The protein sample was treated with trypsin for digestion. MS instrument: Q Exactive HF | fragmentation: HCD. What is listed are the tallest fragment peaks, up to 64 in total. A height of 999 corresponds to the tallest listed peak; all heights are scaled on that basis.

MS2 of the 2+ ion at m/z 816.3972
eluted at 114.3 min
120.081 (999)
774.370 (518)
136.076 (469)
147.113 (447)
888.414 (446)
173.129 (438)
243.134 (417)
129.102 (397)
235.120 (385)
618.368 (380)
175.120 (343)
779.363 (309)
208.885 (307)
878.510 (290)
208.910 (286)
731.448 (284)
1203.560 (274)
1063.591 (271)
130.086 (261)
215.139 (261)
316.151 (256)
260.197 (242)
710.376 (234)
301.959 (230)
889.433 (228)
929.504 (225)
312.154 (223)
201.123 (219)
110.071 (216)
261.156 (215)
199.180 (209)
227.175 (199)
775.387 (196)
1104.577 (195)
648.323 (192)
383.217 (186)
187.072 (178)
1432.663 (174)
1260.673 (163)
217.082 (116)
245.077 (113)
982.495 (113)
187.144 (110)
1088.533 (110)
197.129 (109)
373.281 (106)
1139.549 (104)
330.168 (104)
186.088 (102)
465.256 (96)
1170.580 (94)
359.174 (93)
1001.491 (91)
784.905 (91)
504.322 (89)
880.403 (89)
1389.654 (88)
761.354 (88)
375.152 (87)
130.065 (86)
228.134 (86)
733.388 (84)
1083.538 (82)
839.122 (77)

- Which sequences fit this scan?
  IESVDSLNPFM(+15.99)HAR
Assignment confidence: confident, 99%

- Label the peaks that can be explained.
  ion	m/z
Imm-H	110.07
Imm-F	120.08
y1	175.12
a2	215.14
b2	243.13
b3-H2O	312.15
int(ESV)	316.15
b3	330.17
int(NPF)	359.17
y3	383.22
y6-CH4SO	710.38
y6	774.37
y7	888.41
y8	1001.49
y9	1088.53
y10	1203.56
y12	1389.65

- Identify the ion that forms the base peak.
  Peak at m/z 120.081, assigned Imm-F: the immonium ion of phenylalanine.

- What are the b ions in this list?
  b2 and b3.

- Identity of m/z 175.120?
  The signal at m/z 175.120 is annotated y1: the last residue (R), charge 1+.

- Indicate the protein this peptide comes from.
  Ketol-acid reductoisomerase, chloroplastic (At3g58610, Q05758), residues 489 to 502.